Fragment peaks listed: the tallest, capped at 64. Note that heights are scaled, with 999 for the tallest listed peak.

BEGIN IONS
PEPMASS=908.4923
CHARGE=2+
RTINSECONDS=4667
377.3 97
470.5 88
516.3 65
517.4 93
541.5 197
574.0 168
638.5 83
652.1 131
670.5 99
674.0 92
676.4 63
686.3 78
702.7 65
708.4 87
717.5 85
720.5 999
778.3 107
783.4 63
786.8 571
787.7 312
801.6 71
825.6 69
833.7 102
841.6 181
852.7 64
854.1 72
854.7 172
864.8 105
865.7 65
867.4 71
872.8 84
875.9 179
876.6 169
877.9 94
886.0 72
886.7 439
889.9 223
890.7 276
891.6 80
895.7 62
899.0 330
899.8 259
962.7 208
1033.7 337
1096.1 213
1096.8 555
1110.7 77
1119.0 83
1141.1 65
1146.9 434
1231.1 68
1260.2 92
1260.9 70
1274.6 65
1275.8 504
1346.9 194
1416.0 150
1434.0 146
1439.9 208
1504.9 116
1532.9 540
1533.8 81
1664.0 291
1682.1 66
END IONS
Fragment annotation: {"720.5": "b6+ or y13++", "1096.8": "y10+", "1532.9": "b14+", "1275.8": "b11+", "1146.9": "b10+", "1033.7": "b9+", "899.0": "p-H2O++", "1664.0": "b15+", "962.7": "b8+", "1439.9": "y13+", "541.5": "y5+", "1346.9": "b12+", "854.7": "y8+", "574.0": "b10++", "1416.0": "b13-H2O+", "1434.0": "b13+", "1504.9": "a14+", "833.7": "b7+", "670.5": "y6+", "377.3": "b3+", "674.0": "b12++", "470.5": "y4+", "717.5": "b13++", "638.5": "b11++", "1533.8": "b14+ 13C", "801.6": "y14++", "702.7": "b6-H2O+"}
Leading candidate: TIR(+6.02)PMDIEAIEASVMK(+6.02) - 0.99
Bond coverage: 12 of 15 | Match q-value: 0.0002 | Protein match: Pyruvate dehydrogenase E1 component subunit beta, mitochondrial (Pdhb, Q9D051) | Position in protein: 270-285 | Organism: Mus musculus | Order not fixed by the main ion series: T1-I2, P4-D6

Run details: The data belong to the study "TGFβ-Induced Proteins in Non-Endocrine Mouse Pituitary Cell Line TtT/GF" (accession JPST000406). Source organism: Mus musculus. Experimental condition: strain: TtT/GF; material: cultured cells; silac mix: vehicle (light) and TGFβ (heavy); fraction: fraction 5. Digest: trypsin. Acquisition was done on LTQ Orbitrap. Low-resolution MS/MS; allow 0.5 m/z on fragment masses.